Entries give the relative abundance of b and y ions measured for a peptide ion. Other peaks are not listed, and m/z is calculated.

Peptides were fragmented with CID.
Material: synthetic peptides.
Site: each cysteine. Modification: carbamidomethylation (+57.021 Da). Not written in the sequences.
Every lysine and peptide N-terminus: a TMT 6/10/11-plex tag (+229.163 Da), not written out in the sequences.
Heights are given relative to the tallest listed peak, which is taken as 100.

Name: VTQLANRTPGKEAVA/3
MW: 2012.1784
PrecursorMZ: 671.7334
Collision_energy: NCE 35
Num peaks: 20
450.7712 11 y7^2+
501.2951 18 y8^2+
506.8087 78 b7^2+
557.3325 24 b8^2+
558.3448 4 b3
579.3456 40 y9^2+
605.8589 2 b9^2+
634.3696 13 b10^2+
636.3671 38 y10^2+
742.4661 38 b5
746.4610 9 y5
803.4824 16 y6
812.9986 20 b11^2+
856.5090 62 b6
877.5199 7 b12^2+
900.5352 100 y7
913.0385 16 b13^2+
1001.5829 33 y8
1012.6101 4 b7
1113.6577 9 b8

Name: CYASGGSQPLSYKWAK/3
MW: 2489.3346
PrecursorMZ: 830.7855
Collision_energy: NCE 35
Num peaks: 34
317.1997 4 y3^2+
376.2757 57 y1
390.2009 18 b1
447.3128 24 y2
495.8287 14 y4^2+
553.2642 22 b2
577.3604 20 y5^2+
620.8763 45 y6^2+
624.3013 29 b3
633.3922 45 y3
677.4184 6 y7^2+
711.3333 24 b4
725.9448 100 y8^2+
768.3548 12 b5
789.9741 14 y9^2+
833.4901 4 y10^2+
862.0008 10 y11^2+
890.5115 8 y12^2+
912.4083 18 b7
929.4821 67 b13^2+
934.0275 39 y13^2+
969.5461 37 y14^2+
990.6501 24 y4
1022.5218 47 b14^2+
1040.4669 57 b8
1051.0778 45 y15^2+
1058.0403 31 b15^2+
1137.5197 10 b9
1153.7134 12 y5
1240.7454 16 y6
1250.6036 10 b10
1337.6357 8 b11
1450.8822 16 y8
1500.6991 2 b12

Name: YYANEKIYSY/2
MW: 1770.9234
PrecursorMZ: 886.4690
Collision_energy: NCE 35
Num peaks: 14
393.2336 21 b1
556.2969 8 b2
614.3423 28 b6^2+
627.3340 5 b3
670.8843 51 b7^2+
741.3769 5 b4
752.4160 59 b8^2+
795.9321 100 b9^2+
870.4195 13 b5
902.5185 18 y5
1031.5610 5 y6
1145.6040 8 y7
1216.6411 10 y8
1379.7045 28 y9

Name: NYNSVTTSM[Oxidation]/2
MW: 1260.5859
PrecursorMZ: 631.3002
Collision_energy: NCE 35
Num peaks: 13
253.0853 31 y2
344.2131 2 b1
354.1329 26 y3
455.1806 67 y4
507.2765 2 b2
554.2490 7 y5
621.3194 26 b3
641.2811 2 y6
708.3514 7 b4
807.4199 100 b5
908.4675 67 b6
1009.5152 62 b7
1096.5472 52 b8